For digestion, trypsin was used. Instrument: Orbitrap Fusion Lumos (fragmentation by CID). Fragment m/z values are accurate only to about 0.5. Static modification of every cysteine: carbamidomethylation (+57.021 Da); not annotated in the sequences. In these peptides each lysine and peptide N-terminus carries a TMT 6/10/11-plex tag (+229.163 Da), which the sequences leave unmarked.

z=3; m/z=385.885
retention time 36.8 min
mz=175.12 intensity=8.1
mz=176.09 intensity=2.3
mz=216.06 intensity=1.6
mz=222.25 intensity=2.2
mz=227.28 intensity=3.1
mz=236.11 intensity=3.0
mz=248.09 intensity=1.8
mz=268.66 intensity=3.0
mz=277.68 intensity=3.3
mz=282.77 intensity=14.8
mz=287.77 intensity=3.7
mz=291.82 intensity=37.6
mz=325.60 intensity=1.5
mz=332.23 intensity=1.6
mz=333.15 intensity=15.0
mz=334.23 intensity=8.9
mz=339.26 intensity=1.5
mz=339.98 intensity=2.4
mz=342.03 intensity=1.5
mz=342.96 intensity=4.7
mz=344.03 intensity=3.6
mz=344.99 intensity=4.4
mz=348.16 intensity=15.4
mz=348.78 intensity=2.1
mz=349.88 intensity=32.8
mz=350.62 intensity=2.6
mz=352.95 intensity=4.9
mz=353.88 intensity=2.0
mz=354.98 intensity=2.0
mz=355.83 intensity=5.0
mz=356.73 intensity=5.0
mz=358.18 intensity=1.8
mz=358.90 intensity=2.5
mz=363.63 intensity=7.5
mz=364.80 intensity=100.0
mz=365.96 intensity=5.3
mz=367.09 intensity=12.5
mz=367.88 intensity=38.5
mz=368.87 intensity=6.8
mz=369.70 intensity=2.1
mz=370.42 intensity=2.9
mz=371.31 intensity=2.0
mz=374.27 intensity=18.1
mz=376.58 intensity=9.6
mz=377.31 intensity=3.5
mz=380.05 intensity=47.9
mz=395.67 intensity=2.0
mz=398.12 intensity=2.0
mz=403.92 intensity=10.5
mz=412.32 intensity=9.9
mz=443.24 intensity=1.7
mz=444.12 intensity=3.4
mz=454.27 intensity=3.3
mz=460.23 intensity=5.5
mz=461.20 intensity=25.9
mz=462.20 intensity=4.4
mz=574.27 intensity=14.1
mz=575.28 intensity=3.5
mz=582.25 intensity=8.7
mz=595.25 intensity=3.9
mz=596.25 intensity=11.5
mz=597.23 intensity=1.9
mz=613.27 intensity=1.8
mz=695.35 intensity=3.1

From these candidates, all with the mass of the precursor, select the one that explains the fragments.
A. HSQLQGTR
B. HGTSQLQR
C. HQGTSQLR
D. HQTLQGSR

Candidate A. b and y ion matches: 14 for A, 4 for B, 6 for C and 6 for D.

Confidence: 98%
Interpreted peaks: y1 (175.12) | y5++ (287.77) | b3++ (291.82) | y3 (333.15) | b4++ (348.16) | b1 (367.09) | p-H2O+++ (380.05) | b5++ (412.32) | b2 (454.27) | y4 (461.20) | y4 iso1 (462.20) | y5 (574.27) | y5 iso1 (575.28) | b3 (582.25) | b4 (695.35)